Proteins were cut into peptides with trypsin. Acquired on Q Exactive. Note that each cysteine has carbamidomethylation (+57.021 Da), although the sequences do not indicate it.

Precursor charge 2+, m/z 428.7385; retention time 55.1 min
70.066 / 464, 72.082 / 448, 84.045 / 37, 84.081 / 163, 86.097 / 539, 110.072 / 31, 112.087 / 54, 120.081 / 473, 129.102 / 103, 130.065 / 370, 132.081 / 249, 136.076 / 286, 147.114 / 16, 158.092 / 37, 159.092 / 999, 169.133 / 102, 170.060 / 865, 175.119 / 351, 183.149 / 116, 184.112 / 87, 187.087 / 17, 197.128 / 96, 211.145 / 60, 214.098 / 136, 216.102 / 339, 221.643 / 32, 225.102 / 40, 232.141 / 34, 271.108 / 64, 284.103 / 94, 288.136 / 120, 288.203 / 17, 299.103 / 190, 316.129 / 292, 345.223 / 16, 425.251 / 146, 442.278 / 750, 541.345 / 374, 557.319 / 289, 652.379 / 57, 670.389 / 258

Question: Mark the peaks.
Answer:
- 175.12: y_1
- 232.14: y_2
- 345.22: y_3
- 442.28: y_4
- 221.64: y_4^2
- 541.35: y_5
- 670.39: y_6
- 316.13: b_2
- 158.09: y_1-NH3
- 425.25: y_4-NH3
- 652.38: y_6-H2O
- 288.14: a_2
- 169.13: int(VP-CO)
- 183.15: int(PL-CO)
- 197.13: int(VP)
- 211.15: int(PL)
- 70.07: imm. P
- 72.08: imm. V
- 84.05: imm. E-H2O
- 86.10: imm. L/I
- 112.09: imm. R-NH3
- 159.09: imm. W

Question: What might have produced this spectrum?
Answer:
* WEVPLGR [0.99]

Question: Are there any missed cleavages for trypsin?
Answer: None present.